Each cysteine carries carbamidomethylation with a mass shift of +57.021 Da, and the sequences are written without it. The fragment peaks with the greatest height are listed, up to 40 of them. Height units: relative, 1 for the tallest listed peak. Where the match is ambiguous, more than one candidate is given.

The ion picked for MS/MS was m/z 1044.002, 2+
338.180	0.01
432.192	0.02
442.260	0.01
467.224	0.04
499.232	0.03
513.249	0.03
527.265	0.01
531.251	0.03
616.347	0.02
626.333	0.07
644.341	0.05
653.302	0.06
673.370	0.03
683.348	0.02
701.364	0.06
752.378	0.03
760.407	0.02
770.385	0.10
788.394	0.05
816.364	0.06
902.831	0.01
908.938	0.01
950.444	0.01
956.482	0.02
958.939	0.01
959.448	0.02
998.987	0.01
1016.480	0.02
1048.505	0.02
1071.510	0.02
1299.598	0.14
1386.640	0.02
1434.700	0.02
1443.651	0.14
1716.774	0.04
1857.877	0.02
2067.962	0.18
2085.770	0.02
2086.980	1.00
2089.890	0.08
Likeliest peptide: VATVCLGSPADSIYWEYR (0.99)
PTMs: only the fixed ones; Formula: C94H139N23O29S; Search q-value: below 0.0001; Order not fixed by the main ion series: V1-A2, T3-V4, P9-A10, S12-I13, Y17-R18
Interpreted peaks: 338.180 y2, 432.192 internal-ATVC, 467.224 y3, 513.249 b5-H2O, 531.251 b5, 616.347 a6, 626.333 b6-H2O, 644.341 b6, 653.302 y4, 673.370 a7, 683.348 b7-H2O, 701.364 b7, 770.385 b8-H2O, 788.394 b8, 816.364 y5, 956.482 b10, 958.939 y16²⁺, 959.448 y16²⁺+i, 1016.480 y7, 1071.510 b11, 1299.598 y10, 1386.640 y11, 1434.700 b14, 1443.651 y12, 1716.774 y14, 2086.980 p

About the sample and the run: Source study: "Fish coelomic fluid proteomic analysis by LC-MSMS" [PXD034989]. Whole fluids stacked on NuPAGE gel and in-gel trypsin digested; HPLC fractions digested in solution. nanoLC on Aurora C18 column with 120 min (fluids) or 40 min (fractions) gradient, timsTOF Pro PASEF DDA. Protein digestion was performed with trypsin. Spectra from timsTOF Pro.